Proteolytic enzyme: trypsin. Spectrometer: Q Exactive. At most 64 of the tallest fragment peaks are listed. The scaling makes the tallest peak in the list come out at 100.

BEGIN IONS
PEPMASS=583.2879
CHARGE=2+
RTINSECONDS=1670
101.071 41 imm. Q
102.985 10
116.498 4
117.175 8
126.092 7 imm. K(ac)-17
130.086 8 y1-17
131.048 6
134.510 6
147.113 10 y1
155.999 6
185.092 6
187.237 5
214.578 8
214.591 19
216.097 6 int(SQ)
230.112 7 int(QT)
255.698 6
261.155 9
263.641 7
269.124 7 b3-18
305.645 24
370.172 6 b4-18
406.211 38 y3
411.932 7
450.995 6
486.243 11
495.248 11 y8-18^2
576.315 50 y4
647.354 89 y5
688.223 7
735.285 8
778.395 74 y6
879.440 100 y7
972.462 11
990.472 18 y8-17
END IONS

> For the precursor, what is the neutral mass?
It comes to 1164.561 Da, via (m/z − 1.00728) × 2.

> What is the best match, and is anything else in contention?
ASQTMAK[Acetyl]C[Carbamidomethyl]VK
Probability: 0.99